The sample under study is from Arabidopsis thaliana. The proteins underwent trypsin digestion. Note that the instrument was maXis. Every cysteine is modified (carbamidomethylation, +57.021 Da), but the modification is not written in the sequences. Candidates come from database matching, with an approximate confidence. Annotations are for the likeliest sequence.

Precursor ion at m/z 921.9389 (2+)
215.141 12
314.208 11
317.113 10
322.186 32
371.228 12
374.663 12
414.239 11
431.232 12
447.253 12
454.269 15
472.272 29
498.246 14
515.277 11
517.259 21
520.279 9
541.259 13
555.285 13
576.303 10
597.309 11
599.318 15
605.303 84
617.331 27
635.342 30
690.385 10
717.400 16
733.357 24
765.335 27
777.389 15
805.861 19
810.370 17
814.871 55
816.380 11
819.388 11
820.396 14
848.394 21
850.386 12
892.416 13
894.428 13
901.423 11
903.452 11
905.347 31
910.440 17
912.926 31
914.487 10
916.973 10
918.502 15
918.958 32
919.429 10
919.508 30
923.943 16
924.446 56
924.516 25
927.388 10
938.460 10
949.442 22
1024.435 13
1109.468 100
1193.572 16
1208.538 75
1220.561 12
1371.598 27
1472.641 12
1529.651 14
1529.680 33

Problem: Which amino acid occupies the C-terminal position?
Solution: Arginine, i.e. R.

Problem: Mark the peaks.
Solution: 322.186: y2 +FR; 605.303: y5 +PGE; 733.357: y6 +Q; 848.394: y7 +D; 949.442: y8 +T; 1109.468: y9 +C; 1208.538: y10 +V; 1371.598: y11 +Y; 1472.641: y12 +T; 1529.680: y13 +G; 765.335: y13²⁺; 814.871: y14²⁺ +V; 215.141: b2 +TL; 314.208: b3 +V; 371.228: b4 +G; 472.272: b5 +T; 635.342: b6 +Y; 894.428: b8 +VC; 805.861: y14-H2O²⁺; 454.269: b5-H2O; 617.331: b6-H2O; 1220.561: b11-H2O; 912.926: precursor-H2O²⁺

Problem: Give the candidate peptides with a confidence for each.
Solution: TLVGTYVCTDQPGEFR
Conf.: 99%
Next best: nothing close